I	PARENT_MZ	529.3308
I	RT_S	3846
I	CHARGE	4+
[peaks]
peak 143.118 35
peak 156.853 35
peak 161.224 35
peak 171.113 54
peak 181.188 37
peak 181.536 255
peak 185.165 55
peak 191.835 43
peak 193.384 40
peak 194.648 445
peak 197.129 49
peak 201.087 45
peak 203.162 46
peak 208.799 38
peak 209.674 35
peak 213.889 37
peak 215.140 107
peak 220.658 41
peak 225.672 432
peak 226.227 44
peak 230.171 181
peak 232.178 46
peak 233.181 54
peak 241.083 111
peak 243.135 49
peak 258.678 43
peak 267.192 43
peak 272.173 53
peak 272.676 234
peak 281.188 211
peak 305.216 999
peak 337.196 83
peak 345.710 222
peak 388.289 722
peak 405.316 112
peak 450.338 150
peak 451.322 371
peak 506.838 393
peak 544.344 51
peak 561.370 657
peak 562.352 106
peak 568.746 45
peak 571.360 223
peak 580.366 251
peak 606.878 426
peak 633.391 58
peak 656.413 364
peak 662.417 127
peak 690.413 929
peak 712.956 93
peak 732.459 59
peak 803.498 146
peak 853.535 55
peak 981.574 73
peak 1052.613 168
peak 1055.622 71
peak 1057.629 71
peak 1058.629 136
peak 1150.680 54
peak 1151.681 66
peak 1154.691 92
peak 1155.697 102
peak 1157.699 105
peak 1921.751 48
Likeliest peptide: K[+304.2071]QEIVAEK[+304.2071]EK[+304.2071] - 99%
Mods: a TMTpro tag on K1, a TMTpro tag on K8 and a TMTpro tag on K10 | Calculated monoisotopic mass: 2113.2928 Da | Precursor error: +0.6 ppm | Cleavages seen: 8 of 9 | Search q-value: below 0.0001 | Protein match: Coronin-1C (Coro1c, Q9WUM4) | Protein positions: 205-214 | Protein's organism: Mus musculus | Order not shown by the fragments: K1-Q2
Peak annotations:
451.32 → y1 +K[+304.2071]
580.37 → y2 +E
506.84 → y3++ +K[+304.2071]
571.36 → y4++ +E
606.88 → y5++ +A
656.41 → y6++ +V
712.96 → y7++ +I
561.37 → b2 +K[+304.2071]Q
281.19 → b2++
690.41 → b3 +E
345.71 → b3++
803.50 → b4 +I
562.35 → y2-H2O
544.34 → b2-NH3
272.68 → b2-NH3++
337.20 → b3-NH3++
405.32 → a1
662.42 → a3
143.12 → int VA-CO
171.11 → int VA
201.09 → int AE
215.14 → int EI-CO
243.14 → int EI
633.39 → int AEK[+304.2071]
732.46 → int VAEK[+304.2071]
305.22 → whole tag

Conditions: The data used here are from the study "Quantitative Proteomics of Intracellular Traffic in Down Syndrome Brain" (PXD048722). Organism(s): Mus musculus. Sample conditions: strain: Ts65Dn x B6C3F1 offspring; material: cerebral cortex synaptic fraction; extract: Triton-insoluble synaptic fraction. Protein digestion was performed with trypsin. The instrument in this experiment was Orbitrap Fusion.